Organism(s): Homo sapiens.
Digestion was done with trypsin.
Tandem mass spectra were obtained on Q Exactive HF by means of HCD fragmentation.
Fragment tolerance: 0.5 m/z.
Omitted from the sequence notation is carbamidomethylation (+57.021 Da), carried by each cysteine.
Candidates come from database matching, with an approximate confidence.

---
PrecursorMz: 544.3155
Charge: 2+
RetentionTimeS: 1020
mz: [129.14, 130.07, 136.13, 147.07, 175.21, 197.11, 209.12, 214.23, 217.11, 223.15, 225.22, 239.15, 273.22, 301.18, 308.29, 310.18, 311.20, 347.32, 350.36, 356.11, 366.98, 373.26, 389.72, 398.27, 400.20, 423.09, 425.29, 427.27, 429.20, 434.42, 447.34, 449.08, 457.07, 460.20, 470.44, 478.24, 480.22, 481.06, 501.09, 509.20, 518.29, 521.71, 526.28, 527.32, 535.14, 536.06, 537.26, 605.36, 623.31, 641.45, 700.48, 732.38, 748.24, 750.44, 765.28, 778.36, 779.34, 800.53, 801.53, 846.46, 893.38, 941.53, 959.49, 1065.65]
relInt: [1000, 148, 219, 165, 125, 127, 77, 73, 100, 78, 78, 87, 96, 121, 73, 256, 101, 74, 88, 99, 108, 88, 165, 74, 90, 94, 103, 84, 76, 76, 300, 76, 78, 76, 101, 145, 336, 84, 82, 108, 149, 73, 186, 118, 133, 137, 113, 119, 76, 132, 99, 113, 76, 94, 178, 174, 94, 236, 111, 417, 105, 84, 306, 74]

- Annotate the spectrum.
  [(147.07, "y1 +K"), (310.18, "y2 +Y"), (447.34, "y3 +H"), (518.29, "y4 +A"), (732.38, "y6 +TL"), (366.98, "y6 2+"), (846.46, "y7 +N"), (959.49, "y8 +L"), (480.22, "y8 2+"), (356.11, "b3 +KLN"), (641.45, "b6 +TLA"), (778.36, "b7 +H"), (941.53, "b8 +Y"), (129.14, "y1-H2O"), (225.22, "b2-NH3"), (623.31, "b6-H2O"), (214.23, "a2"), (750.44, "a7"), (136.13, "imm(Y)"), (779.34, "b7 isotope")]

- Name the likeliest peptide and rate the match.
  KLNTLAHYK
Probability: 99%

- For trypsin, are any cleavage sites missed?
  Count: 1. Location: after K1.

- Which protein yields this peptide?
  Plexin-D1 (PLXND1, Q9Y4D7), residues 1635 to 1643.

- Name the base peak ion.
  Assignment for m/z 129.14: y1-H2O, i.e. the last residue (K), charge 1+ after loss of water.